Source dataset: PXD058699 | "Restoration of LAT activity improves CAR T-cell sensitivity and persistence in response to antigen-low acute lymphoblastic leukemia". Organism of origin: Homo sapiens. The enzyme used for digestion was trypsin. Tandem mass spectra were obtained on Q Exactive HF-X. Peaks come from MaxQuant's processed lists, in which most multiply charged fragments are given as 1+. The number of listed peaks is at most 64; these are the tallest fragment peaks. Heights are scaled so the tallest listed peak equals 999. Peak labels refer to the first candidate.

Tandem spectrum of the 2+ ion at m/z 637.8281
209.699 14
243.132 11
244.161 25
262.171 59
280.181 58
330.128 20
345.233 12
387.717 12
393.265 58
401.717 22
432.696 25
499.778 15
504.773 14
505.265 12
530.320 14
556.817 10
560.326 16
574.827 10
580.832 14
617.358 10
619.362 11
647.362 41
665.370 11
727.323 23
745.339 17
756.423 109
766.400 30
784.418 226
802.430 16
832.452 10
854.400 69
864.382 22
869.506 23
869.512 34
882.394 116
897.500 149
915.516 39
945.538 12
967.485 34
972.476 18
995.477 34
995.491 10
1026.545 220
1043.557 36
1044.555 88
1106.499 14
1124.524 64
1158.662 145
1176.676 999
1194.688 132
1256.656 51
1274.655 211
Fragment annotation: 280.181: y2, 393.265: y3, 530.320: y4, 617.358: y5, 832.452: y7, 945.538: y8, 330.128: b2, 745.339: b6, 882.394: b7, 995.477: b8, 1124.524: b9, 262.171: y2-H2O, 345.233: b3-H3PO4, 560.326: b5-H3PO4, 647.362: b6-H3PO4, 727.323: b6-H2O, 784.418: b7-H3PO4, 864.382: b7-H2O, 432.696: b7-H2O++, 897.500: b8-H3PO4, 1026.545: b9-H3PO4, 1106.499: b9-H2O, 854.400: a7, 967.485: a8, 1274.655: precursor
Candidates, best first:
#1 R(+6.02)S(+79.97)LTNSHLEK(+4.03), secure, 99%
PTMs: a heavy SILAC label on R1, phosphorylation on S2 and a SILAC label on K10
Monoisotopic mass: 1273.6425 Da
Backbone bonds with an ion: 7 of 9
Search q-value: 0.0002
From protein: Sodium-coupled neutral amino acid symporter 1 (SLC38A1, Q9H2H9)
Location: 51-60